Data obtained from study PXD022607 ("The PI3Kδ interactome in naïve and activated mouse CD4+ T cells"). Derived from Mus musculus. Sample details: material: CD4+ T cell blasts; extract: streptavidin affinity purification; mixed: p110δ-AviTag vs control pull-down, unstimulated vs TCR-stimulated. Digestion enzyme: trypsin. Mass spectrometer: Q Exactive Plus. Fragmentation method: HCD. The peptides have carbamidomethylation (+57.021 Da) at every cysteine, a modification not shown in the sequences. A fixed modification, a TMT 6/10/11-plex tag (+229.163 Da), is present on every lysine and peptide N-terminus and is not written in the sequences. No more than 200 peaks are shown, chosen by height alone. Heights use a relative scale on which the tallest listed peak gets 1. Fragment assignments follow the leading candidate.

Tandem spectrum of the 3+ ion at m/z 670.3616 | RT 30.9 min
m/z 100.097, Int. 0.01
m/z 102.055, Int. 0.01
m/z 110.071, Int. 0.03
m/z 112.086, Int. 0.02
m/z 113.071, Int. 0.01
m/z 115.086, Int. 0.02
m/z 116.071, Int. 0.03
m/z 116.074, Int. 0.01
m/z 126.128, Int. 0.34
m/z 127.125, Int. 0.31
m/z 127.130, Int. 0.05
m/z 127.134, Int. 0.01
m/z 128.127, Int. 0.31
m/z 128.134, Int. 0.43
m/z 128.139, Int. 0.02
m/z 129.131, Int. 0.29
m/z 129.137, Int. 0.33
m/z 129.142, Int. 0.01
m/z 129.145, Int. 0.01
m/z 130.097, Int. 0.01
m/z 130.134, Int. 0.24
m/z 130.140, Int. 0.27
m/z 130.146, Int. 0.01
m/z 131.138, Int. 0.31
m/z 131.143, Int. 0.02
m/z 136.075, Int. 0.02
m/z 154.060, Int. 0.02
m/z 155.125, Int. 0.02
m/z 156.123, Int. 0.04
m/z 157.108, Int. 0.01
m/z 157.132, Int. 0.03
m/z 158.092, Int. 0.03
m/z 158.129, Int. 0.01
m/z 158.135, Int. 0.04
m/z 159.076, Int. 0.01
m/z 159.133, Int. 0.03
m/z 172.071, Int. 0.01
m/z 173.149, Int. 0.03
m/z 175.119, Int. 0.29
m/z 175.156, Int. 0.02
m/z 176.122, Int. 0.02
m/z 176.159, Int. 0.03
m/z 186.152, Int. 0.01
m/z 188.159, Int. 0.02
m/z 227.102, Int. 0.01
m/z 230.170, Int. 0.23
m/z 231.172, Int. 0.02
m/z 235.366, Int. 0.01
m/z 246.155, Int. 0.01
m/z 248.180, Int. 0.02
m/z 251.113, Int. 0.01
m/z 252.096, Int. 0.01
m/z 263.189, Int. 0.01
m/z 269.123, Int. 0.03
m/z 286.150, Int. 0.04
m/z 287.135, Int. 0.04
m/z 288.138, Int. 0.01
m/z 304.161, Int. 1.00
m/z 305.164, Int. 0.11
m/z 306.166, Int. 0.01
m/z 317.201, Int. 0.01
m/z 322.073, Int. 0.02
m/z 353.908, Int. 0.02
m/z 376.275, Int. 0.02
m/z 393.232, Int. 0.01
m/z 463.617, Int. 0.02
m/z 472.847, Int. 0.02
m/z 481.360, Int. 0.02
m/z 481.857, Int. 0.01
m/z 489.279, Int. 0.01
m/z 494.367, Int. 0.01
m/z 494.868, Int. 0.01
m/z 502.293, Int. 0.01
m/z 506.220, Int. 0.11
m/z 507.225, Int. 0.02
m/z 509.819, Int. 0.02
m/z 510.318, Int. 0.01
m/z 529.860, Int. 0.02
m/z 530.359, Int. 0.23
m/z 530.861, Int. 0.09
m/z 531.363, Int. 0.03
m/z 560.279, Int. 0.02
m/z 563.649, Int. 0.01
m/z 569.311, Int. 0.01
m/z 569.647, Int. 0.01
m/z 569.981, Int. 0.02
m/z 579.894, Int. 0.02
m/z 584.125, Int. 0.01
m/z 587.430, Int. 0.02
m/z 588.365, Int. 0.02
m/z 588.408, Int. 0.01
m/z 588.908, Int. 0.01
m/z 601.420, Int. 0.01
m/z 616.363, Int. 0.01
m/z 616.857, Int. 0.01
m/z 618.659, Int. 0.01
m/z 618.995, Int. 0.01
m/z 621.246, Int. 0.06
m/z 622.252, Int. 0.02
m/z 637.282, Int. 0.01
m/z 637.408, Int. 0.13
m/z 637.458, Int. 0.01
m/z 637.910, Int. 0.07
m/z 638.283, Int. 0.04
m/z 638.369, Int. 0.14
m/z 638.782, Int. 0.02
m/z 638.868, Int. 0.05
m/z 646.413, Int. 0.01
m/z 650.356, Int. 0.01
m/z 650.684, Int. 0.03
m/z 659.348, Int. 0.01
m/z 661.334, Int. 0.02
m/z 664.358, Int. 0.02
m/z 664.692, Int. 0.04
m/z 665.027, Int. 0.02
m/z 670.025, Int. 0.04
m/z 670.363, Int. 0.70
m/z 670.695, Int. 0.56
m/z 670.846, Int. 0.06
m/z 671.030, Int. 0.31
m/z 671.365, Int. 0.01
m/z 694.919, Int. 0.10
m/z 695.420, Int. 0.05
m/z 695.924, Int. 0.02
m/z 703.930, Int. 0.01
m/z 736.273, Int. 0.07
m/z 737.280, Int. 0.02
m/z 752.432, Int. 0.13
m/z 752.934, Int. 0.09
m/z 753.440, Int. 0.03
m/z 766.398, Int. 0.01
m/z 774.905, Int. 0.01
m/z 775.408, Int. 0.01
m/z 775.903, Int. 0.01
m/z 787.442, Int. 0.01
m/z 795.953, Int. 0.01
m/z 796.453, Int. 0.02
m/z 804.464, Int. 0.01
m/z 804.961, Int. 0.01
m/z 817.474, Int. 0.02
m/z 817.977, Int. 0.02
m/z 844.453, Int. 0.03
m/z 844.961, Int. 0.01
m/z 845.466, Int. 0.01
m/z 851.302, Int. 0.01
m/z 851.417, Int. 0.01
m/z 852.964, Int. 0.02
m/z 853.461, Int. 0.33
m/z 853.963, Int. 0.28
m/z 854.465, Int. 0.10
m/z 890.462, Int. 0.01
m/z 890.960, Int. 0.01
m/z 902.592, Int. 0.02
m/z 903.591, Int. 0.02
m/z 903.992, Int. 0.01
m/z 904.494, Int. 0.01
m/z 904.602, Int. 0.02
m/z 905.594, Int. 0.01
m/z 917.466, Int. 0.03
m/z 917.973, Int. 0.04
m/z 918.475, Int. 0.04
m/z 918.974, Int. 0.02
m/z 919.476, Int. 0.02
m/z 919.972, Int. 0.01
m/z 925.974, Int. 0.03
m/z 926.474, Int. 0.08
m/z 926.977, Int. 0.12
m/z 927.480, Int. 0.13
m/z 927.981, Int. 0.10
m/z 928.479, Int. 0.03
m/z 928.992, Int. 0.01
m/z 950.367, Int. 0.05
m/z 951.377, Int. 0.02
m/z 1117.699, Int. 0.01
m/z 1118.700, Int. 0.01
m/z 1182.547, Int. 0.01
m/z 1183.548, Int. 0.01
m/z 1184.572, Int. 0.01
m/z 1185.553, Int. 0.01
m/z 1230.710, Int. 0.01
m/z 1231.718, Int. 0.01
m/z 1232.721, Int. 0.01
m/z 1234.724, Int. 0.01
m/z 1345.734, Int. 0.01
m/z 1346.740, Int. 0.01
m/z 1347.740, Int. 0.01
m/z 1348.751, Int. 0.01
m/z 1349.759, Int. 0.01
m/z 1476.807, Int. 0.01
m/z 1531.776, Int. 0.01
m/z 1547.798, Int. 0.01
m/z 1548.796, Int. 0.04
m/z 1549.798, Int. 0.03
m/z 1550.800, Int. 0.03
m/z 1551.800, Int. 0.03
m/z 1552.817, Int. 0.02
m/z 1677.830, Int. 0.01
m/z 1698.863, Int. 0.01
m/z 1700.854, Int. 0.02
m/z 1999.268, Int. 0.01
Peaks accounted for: y2 304.161, prec³⁺ 670.363, prec³⁺ isotope 670.695, reporter ion 128.134, reporter ion 126.128, b9²⁺ 853.461, reporter ion 129.137, prec³⁺ 2nd isotope 671.030, reporter ion 131.138, reporter ion 127.125, reporter ion 128.127, reporter ion 129.131, y1 175.119, b9²⁺ isotope 853.963, reporter ion 130.140, reporter ion 130.134, b3²⁺ 530.359, whole tag 230.170, b7²⁺ 752.432, b5²⁺ 637.408, y4 506.220, y2 isotope 305.164, b6²⁺ 694.919, b9²⁺ 2nd isotope 854.465, b7²⁺ isotope 752.934, b3²⁺ isotope 530.861, y6 736.273, b5²⁺ isotope 637.910, y5 621.246, b6²⁺ isotope 695.420, reporter ion 127.130, y8 950.367, y2-NH3 287.135, y2-H2O 286.150, prec-NH3³⁺ 664.692, y1-NH3 158.092, b3²⁺ 2nd isotope 531.363, b7²⁺ 2nd isotope 753.440, b9-H2O²⁺ 844.453, prec-H2O³⁺ 664.358, y4 isotope 507.225, y8 isotope 951.377, reporter ion 128.139, imm. R-NH3 112.086, y6 isotope 737.280, prec-NH3³⁺ isotope 665.027, reporter ion 131.143, whole tag isotope 231.172, b1 587.430, b4²⁺ 579.894, b6²⁺ 2nd isotope 695.924, b2²⁺ 472.847, y5 isotope 622.252, y1 isotope 176.122, b9-H2O²⁺ 2nd isotope 845.466, reporter ion 129.142, reporter ion 130.146, b9-H2O²⁺ isotope 844.961, b8²⁺ 795.953, reporter ion 129.145, reporter ion 127.134, y7 851.302, y2-NH3 isotope 288.138, imm. E 102.055, y1-H2O 157.108, y2 2nd isotope 306.166, prec³⁺ 3rd isotope 671.365, b8-NH3²⁺ 787.442
Match: KKDVDDDSDER
Est. probability: 99%
Modified residues: only the fixed ones
Calculated monoisotopic mass: 2008.0681 Da
Share of listed intensity explained: 77%
Protein's organism: Mus musculus
Residues whose order the peaks leave open: none